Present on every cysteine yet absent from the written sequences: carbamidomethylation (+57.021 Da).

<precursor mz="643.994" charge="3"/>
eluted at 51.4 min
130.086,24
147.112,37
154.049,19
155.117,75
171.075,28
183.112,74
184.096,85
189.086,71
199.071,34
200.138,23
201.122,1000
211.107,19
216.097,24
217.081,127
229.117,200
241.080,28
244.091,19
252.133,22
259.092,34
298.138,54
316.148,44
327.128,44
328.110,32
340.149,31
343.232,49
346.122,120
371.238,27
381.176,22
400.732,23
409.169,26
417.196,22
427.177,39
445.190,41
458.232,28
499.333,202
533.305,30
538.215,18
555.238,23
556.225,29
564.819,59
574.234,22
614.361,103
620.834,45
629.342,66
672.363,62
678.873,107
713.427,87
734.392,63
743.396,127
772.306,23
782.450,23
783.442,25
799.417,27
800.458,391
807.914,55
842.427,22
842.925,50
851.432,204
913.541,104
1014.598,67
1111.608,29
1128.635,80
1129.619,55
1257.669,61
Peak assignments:
* 130.086 = y1-NH3
* 147.112 = y1
* 189.086 = int(SE-CO)
* 199.071 = int(SE-H2O)
* 201.122 = a2
* 211.107 = b2-H2O
* 216.097 = int(NT)
* 217.081 = int(SE)
* 229.117 = b2
* 241.080 = int(EE-H2O)
* 244.091 = int(EN)
* 259.092 = int(EE)
* 298.138 = b3-H2O
* 316.148 = b3
* 328.110 = int(SEE-H2O)
* 343.232 = y3
* 346.122 = int(SEE)
* 400.732 = y7++
* 417.196 = a4
* 427.177 = b4-H2O
* 445.190 = b4
* 458.232 = int(SVDR)
* 499.333 = y4
* 556.225 = b5-H2O
* 564.819 = y10++
* 574.234 = b5
* 614.361 = y5
* 629.342 = y11++
* 678.873 = y12++
* 713.427 = y6
* 734.392 = y13-H2O++
* 743.396 = y13++
* 782.450 = y7-H2O
* 800.458 = y7
* 807.914 = y14++
* 842.427 = y15-H2O++
* 842.925 = y15-NH3++
* 851.432 = y15++
* 913.541 = y8
* 1014.598 = y9
* 1111.608 = y10-NH3
* 1128.635 = y10
* 1257.669 = y11
Interpretation: N[+0.9840]LSEEVENTISVDRPVK
Estimated probability: 99%
Also possible: -
Modifications: deamidation on N1
Formula: C81H136N22O32
Theoretical neutral mass: 1928.9691 Da
Share of listed intensity explained: 84%
Cleavages seen: 14 of 16
Neutral mass: 1928.960 Da

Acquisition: The sample derives from Homo sapiens. Digestion of the proteins employed trypsin. Fragmentation was done with HCD.